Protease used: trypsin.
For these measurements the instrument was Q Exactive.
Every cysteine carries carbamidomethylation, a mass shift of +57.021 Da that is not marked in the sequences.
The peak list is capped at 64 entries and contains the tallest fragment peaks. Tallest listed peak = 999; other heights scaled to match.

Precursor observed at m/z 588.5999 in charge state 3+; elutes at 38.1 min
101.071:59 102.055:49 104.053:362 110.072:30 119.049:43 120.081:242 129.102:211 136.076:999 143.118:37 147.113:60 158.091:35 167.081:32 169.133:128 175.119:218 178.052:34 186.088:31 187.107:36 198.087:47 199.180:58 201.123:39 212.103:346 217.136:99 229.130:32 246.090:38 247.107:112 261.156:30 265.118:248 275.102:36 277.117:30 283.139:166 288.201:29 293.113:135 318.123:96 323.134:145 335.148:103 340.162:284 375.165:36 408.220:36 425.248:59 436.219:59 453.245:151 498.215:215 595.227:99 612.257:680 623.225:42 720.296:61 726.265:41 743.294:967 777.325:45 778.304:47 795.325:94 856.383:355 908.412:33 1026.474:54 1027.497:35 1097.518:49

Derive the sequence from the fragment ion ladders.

The precursor, m/z 588.5999 with charge state 3+, has neutral mass 1762.778 Da.

y series, read from the C-terminus, starting from water plus a proton (19.018):
y1 175.119: +156.101 = R
y2 335.148: +160.029 = C(+57.02)
y3 498.215: +163.067 = Y
y4 612.257: +114.042 = N
y5 743.294: +131.037 = M
y6 856.383: +113.089 = L/I
y8 1026.474: +170.091 = a gap that may be A + V, or G + L/I (this step gives no order)
y9 1097.518: +71.044 = A
Gap from the last y ion to MH+: 666.27 = an open gap

b-ion ladder, read starting at the N-terminus, from a single proton (1.007):
b2 293.113: +292.106 = a gap that may be E + Y (this step gives no order)
b ion 795.325: +502.212 = an open gap
b ion 908.412: +113.087 = L/I

From b 293.113, y 1097.518 and the neutral mass: 374.16 = an open gap
From b 795.325, y 1026.474 and the neutral mass: 57.01 = G

What the steps support is [gap 292.106][gap 374.16]AGLLMNYCR; they leave the rest open. Read L as L or I.

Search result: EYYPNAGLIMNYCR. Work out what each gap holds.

292.106 = EY (calculated 292.106)
374.16 = YPN (calculated 374.159)
Total: 1762.781 Da calculated, 1762.778 Da from the precursor.

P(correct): 0.99
Fragment matches: Imm-Y (136.08) | y5 (743.29) | y4 (612.26) | Imm-M (104.05) | y6 (856.38) | internal-PN (212.10) | internal-PNAG (340.16) | a2 (265.12) | y1 (175.12) | y3 (498.22) | internal-PNA (283.14) | internal-PNAGL (453.25) | b2 (293.11) | y2 (335.15) | y4-NH3 (595.23) | y2-NH3 (318.12) | b7 (795.33) | b6-H2O (720.30) | y8 (1026.47) | y9 (1097.52) | a1 (102.06) | b7-NH3 (778.30) | b7-H2O (777.33) | y5-NH3 (726.27) | internal-MN (246.09) | b2-H2O (275.10) | internal-YPN (375.17) | y1-NH3 (158.09) | b8 (908.41) | internal-NA (186.09)